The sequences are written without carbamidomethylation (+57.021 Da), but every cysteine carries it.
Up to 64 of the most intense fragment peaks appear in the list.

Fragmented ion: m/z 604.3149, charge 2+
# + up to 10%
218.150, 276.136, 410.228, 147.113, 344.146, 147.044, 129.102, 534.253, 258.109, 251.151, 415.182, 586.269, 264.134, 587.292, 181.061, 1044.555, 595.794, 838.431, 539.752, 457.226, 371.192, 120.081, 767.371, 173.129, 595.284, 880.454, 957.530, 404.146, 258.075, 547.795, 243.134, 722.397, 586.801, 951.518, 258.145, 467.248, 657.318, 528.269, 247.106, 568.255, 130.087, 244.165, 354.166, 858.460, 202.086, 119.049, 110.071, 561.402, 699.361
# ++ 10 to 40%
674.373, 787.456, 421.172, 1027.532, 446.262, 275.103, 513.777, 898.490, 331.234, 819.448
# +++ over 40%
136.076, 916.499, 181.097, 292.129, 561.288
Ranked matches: {"YQELIN[+0.9840]DIAK": "99%"}
Elemental formula: C54H86N12O19
Calculated mass: 1206.6132 Da
Matched intensity: 75%
Bond coverage: 9 of 9
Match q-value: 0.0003
Source protein: Ras GTPase-activating-like protein IQGAP1 (Iqgap1, Q9JKF1)
Location: 1478-1487
Precursor neutral mass: 1206.615 Da
Interpreted peaks:
y1-H2O	129.102
y1-NH3	130.087
immonium Y	136.076
y1	147.113
y2	218.150
int(EL)	243.134
int(QE)	258.109
a2	264.134
b2-NH3	275.103
b2	292.129
y3	331.234
int(IN[+0.9840]D)	344.146
int(QEL)	371.192
b3-NH3	404.146
int(N[+0.9840]DIA)	415.182
b3	421.172
y4	446.262
int(LIN[+0.9840]D)	457.226
y9-H2O++	513.777
b4	534.253
y5	561.288
y6	674.373
y7	787.456
y8-H2O	898.490
y8	916.499
y9-NH3	1027.532
y9	1044.555

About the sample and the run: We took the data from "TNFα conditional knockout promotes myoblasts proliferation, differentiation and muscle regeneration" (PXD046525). This sample is of Mus musculus origin. Recorded for this sample: material: primary myoblasts; genotype: floxed control (Tnf flox); time: 2 days differentiation; extract: cytoplasmic protein fraction. Proteins were cut into peptides with trypsin. Acquisition details: instrument Orbitrap Exploris 480, fragmentation HCD.